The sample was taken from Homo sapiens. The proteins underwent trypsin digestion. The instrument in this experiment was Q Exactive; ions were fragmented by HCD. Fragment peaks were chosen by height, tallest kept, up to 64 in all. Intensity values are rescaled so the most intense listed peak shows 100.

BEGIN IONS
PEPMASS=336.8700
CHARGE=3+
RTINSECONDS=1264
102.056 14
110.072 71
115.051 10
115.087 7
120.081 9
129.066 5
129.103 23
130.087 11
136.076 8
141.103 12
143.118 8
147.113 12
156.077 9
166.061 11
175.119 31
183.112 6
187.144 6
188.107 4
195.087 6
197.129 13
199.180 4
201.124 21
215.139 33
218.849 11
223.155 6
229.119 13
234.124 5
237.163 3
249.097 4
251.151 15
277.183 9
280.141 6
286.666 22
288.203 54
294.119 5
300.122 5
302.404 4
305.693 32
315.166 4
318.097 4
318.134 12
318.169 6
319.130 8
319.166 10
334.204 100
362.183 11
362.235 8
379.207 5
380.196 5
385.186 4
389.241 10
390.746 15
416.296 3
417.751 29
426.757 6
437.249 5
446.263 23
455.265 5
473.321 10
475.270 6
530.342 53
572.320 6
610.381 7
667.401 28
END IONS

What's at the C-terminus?
Arginine [R].

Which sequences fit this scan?
VEIHK(+114.04)LR (almost certain, 99%)

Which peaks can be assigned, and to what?
175.119 y1, 288.203 y2, 530.342 y3, 667.401 y4, 334.204 y4++, 390.746 y5++, 455.265 y6++, 229.119 b2, 446.263 y6-H2O++, 201.124 a2, 223.155 int IH-CO, 251.151 int IH, 362.183 int EIH-H2O, 380.196 int EIH, 102.056 E immonium, 110.072 H immonium

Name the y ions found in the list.
y1, y2, y3, y4, y5 and y6.

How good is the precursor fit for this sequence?
Referenced to the computed m/z of 336.8698, the error is +0.6 ppm.

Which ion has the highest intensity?
It is y4++ at m/z 334.204: the last 4 residues (HKLR), charge 2+.

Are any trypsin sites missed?
Zero.